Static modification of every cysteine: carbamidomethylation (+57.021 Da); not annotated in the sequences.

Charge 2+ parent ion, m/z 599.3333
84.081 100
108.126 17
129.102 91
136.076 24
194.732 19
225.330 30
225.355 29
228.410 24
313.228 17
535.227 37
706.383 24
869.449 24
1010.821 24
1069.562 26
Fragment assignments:
y6	706.383
y7 +Y	869.449
y9 +SL	1069.562
y1-H2O	129.102
K-NH3 immonium	84.081
Y immonium	136.076
What it could be:
- KSLYTNTSRK [90%]
Modified residues: none; Chemical formula: C51H88N16O17; Theoretical neutral mass: 1196.6513 Da; Share of listed intensity explained: 59%; Bonds covered: 3 of 9; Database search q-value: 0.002; Organism: Saccharomyces cerevisiae

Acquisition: Species listed for the study: Chlamydomonas reinhardtii and Saccharomyces cerevisiae. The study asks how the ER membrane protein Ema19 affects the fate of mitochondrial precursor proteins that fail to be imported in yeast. Sample conditions: material: cell lysate; medium: full medium with 2% glucose; extract: GFP-Trap co-immunoprecipitation, on-bead tryptic digest. Peptides were generated by digestion with trypsin. Analysis was carried out on Q Exactive HF. Where isotope peaks gave a fragment's charge, it was converted to its singly charged m/z.